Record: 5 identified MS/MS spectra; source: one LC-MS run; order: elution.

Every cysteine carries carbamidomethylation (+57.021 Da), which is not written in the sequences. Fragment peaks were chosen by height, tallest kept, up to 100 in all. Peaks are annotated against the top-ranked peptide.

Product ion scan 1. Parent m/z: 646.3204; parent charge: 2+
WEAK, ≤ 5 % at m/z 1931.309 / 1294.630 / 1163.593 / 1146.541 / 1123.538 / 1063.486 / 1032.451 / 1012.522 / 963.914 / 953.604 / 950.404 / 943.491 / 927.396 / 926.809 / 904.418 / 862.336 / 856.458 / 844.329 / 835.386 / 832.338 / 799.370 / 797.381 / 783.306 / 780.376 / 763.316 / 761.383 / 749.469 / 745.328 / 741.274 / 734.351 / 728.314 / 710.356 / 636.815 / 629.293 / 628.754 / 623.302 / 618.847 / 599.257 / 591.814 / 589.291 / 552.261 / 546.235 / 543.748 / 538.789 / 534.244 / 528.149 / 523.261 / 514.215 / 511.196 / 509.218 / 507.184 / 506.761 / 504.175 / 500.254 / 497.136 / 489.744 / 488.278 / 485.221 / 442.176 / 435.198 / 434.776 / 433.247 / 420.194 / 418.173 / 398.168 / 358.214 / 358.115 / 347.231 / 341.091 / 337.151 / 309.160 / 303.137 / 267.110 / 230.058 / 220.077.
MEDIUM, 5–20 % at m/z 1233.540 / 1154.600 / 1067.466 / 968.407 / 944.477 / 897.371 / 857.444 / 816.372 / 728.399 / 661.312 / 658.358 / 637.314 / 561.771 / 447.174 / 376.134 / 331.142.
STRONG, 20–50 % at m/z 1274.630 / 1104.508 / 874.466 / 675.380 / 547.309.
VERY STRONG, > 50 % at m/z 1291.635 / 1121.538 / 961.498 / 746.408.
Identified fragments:
b3: 331.14
y3: 347.23
b4: 418.17
b5: 546.24
y5: 547.31
y10-H2O^2: 552.26
b6-H2O: 599.26
precursor-H2O^2: 637.31
y6: 675.38
b7-NH3: 728.31
y7-H2O: 728.40
b7: 745.33
y7: 746.41
b8: 816.37
y8-H2O: 856.46
y8-NH3: 857.44
y8: 874.47
b9-H2O: 927.40
y9-H2O: 943.49
y9-NH3: 944.48
y9: 961.50
b10: 1032.45
y10-NH3: 1104.51
y10: 1121.54
precursor: 1291.64
Top candidate: GLCSQAQAESLK
Probability correct: 99%
Modified residues: only the fixed ones | Mass error: +1.9 ppm | Share of listed intensity explained: 69% | Cleavages seen: 9 of 11 | Measured neutral mass: 1290.626 Da | Residues whose order the peaks leave open: G1-L2, L11-K12

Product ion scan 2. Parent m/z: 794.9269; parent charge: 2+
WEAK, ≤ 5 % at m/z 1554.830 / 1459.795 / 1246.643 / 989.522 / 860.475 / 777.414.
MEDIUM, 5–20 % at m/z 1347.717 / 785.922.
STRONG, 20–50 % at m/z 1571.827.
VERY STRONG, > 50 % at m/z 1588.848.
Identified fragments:
precursor-H2O^2: 785.92
y7: 860.48
y8: 989.52
y10: 1246.64
y11: 1347.72
precursor: 1588.85
Top candidate: QLTEKETEELLQK
Probability correct: 90%
Modified residues: none | Mass error: +2.3 ppm | Share of listed intensity explained: 75% | Cleavages seen: 4 of 12 | Measured neutral mass: 1587.839 Da | Residues whose order the peaks leave open: Q1-L2, E4-K5, T7-K13

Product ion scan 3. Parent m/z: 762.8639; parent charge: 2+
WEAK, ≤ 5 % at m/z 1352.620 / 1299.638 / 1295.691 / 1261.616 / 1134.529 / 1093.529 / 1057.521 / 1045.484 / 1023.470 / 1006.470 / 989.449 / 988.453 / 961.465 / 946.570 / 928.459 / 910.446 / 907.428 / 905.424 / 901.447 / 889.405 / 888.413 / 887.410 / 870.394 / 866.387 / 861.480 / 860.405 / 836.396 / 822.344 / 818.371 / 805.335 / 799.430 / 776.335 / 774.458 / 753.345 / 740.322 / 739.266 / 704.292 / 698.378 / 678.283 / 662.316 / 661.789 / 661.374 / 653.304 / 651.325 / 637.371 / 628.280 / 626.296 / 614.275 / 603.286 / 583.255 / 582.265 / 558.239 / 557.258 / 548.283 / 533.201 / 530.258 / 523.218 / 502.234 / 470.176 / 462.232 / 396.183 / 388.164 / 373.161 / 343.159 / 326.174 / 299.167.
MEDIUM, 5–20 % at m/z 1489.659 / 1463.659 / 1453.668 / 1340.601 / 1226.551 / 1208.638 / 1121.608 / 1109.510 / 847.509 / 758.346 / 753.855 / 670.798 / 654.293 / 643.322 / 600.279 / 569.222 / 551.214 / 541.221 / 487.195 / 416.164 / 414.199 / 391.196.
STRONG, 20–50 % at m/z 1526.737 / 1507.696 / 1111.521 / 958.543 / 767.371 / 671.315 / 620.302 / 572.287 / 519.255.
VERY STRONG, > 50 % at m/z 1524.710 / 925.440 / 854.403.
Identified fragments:
b3: 299.17
y3: 391.20
b4-H2O: 396.18
b4: 414.20
y4: 462.23
int(NDWA): 487.20
y5-NH3: 502.23
y5: 519.26
a5: 572.29
b5-H2O: 582.27
b5-NH3: 583.26
b5: 600.28
y6: 620.30
a6: 643.32
b6-H2O: 653.30
b6-NH3: 654.29
y12-H2O^2: 661.79
y12^2: 670.80
b6: 671.32
precursor-H2O^2: 753.86
b7: 758.35
y7: 767.37
y8-H2O: 836.40
y8: 854.40
b8-H2O: 887.41
b8: 905.42
y9-H2O: 907.43
y9: 925.44
b9-H2O: 988.45
b9-NH3: 989.45
b9: 1006.47
b10-H2O: 1045.48
y10: 1111.52
b11: 1134.53
y11: 1226.55
y12: 1340.60
y13: 1453.67
precursor: 1524.71
Top candidate: ALNDWASFTGATDR
Probability correct: 99%
Modified residues: none | Mass error: +8.4 ppm | Share of listed intensity explained: 66% | Cleavages seen: 11 of 13 | Measured neutral mass: 1523.713 Da | Residues whose order the peaks leave open: T12-R14

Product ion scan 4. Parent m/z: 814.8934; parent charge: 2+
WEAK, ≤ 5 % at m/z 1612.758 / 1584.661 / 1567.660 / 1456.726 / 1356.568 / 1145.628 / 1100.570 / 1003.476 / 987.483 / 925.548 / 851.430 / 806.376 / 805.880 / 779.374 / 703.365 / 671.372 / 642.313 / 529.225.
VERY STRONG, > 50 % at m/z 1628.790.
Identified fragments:
b5: 529.23
b6: 642.31
y5: 703.37
b7: 779.37
precursor-NH3^2: 806.38
y7: 987.48
y8: 1100.57
y11: 1456.73
precursor: 1628.79
Top candidate: GDDQLLHFQWVDR
Probability correct: 90%
Modified residues: none | Mass error: -1.3 ppm | Share of listed intensity explained: 86% | Cleavages seen: 5 of 12 | Measured neutral mass: 1627.772 Da | Residues whose order the peaks leave open: G1-D2, D3-L5, Q9-R13

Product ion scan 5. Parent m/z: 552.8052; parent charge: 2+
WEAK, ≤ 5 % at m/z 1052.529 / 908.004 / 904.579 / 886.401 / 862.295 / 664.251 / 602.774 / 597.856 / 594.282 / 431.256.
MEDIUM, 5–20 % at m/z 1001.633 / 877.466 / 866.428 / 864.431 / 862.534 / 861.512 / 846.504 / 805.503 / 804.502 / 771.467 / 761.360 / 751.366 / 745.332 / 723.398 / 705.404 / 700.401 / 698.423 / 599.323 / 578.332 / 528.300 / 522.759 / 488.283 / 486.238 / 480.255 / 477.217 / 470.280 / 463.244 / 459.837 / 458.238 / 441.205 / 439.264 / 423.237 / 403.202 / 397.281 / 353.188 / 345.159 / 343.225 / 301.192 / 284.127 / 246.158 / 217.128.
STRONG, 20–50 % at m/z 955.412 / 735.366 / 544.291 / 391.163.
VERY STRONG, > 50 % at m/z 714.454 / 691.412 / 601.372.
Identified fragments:
y2: 246.16
y5^2: 301.19
b3: 391.16
y7^2: 431.26
y4-H2O: 470.28
b4-H2O: 486.24
y4: 488.28
precursor-NH3^2: 544.29
b5-H2O: 599.32
y5: 601.37
y6: 714.45
y7: 861.51
Top candidate: ENFILELAR
Probability correct: 99%
Modified residues: none | Mass error: -1.5 ppm | Share of listed intensity explained: 38% | Cleavages seen: 5 of 8 | Measured neutral mass: 1103.596 Da | Residues whose order the peaks leave open: E1-N2, E6-L7, A8-R9

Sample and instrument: Sampled organism(s): Phytophthora nicotianae. Sample details: material: zoospore flagella membrane fraction; time: zoospore stage; medium: V8 liquid medium, then 2% water agar for 7 days, zoospores released in water; extract: membrane-enriched (Mem-PER), SDS-PAGE gel band in-gel tryptic digest. Proteins were cut into peptides with trypsin. Run on timsTOF Pro.